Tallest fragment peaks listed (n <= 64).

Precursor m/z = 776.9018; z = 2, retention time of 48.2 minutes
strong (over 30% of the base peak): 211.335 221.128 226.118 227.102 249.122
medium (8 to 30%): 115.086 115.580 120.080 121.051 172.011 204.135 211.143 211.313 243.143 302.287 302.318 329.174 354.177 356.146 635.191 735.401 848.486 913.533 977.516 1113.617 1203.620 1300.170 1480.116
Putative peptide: TFTPEEISAM[Oxidation]ILGK
Estimated confidence: probable, 90%
Formula: C69H113N15O23S | Theoretical neutral mass: 1551.7854 Da | Error: +2.3 ppm | Neutral mass: 1551.789 Da | Order not shown by the fragments: T1-F2, P4-E5, S8-L12, G13-K14
Ion assignments: 221.128 (a2+); 249.122 (b2+); 227.102 (int(PE)); 356.146 (int(PEE)); 1203.620 (y11+); 735.401 (y7+); 848.486 (y8+); 204.135 (y2+); 977.516 (y9+); 120.080 (immonium F); 913.533 (y9-CH4SO+)

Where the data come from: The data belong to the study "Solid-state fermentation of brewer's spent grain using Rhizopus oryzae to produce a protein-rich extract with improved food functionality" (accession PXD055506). The study's record names Hordeum vulgare and Rhizopus arrhizus. The sample: treatment: solid-state fermentation with Rhizopus oryzae; material: brewer's spent grain. Proteins were digested with trypsin. Fragmentation by HCD; spectra measured on Q Exactive HF.